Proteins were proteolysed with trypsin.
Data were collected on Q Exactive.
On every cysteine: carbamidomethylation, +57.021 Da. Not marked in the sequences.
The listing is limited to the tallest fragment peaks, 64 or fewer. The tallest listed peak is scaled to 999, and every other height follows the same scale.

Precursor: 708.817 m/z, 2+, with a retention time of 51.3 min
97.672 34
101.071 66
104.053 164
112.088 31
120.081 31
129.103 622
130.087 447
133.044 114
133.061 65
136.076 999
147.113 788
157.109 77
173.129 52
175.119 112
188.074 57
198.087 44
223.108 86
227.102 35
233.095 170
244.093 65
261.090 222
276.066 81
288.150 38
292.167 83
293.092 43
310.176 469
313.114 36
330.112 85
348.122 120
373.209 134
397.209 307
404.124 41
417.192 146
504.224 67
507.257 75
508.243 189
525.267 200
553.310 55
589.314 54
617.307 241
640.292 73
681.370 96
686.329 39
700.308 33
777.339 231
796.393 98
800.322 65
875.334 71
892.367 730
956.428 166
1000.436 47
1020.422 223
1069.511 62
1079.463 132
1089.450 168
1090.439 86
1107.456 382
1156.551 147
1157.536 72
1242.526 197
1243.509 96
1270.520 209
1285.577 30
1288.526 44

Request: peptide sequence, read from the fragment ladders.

Neutral mass 1415.619 Da (precursor m/z 708.817, 2+).

Stepping through the y ions from the C-terminus, beginning from water plus a proton (19.018):
y1 147.113: +128.095 = K
y2 310.176: +163.063 = Y
y3 397.209: +87.033 = S
y4 525.267: +128.058 = Q
y5 640.292: +115.025 = D
y6 800.322: +160.030 = C(+57.02)
y8 1000.436: +200.114 = maybe L/I + S, or T + V; order not shown
MH+ exceeds the last y ion by 416.19, corresponding to a gap that this step does not resolve

b ions in order from the N-terminus, measured from a proton (1.007):
b2 288.150: +287.143 = maybe M + R, or T + W; order not shown
b3 417.192: +129.042 = E
b4 504.224: +87.032 = S
b5 617.307: +113.083 = L/I
b6 777.339: +160.032 = C(+57.02)
b7 892.367: +115.028 = D
b8 1020.422: +128.055 = Q
b9 1107.456: +87.034 = S
b10 1270.520: +163.064 = Y
End of the b ladder to MH+ - H2O: 128.10 = K

Partial sequence: (287.143 Da)ESLCDQSYK. Read L as L or I.

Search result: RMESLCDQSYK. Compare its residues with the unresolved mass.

RM weighs 287.142, for the gap of 287.143.
Its calculated mass is 1415.617 Da, and the precursor gives 1415.619.

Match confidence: 99%
Fragment ions:
| m/z | ion |
|---|---|
| 147.113 | y1 |
| 310.176 | y2 |
| 397.209 | y3 |
| 525.267 | y4 |
| 640.292 | y5 |
| 800.322 | y6 |
| 1000.436 | y8 |
| 288.150 | b2 |
| 417.192 | b3 |
| 504.224 | b4 |
| 617.307 | b5 |
| 777.339 | b6 |
| 892.367 | b7 |
| 1020.422 | b8 |
| 1107.456 | b9 |
| 1270.520 | b10 |
| 129.103 | y1-H2O |
| 130.087 | y1-NH3 |
| 292.167 | y2-H2O |
| 507.257 | y4-H2O |
| 508.243 | y4-NH3 |
| 1243.509 | y10-NH3 |
| 875.334 | b7-NH3 |
| 1089.450 | b9-H2O |
| 1090.439 | b9-NH3 |
| 589.314 | a5 |
| 1079.463 | a9 |
| 1242.526 | a10 |
| 700.308 | parent-NH3^2+ |
| 233.095 | internal ME-CO |
| 244.093 | internal DQ |
| 261.090 | internal ME |
| 276.066 | internal CD |
| 330.112 | internal MES-H2O |
| 348.122 | internal MES |
| 404.124 | internal CDQ |
| 101.071 | Imm-Q |
| 104.053 | Imm-M |
| 112.088 | Imm-R-NH3 |
| 133.044 | Imm-C(cam) |
| 136.076 | Imm-Y |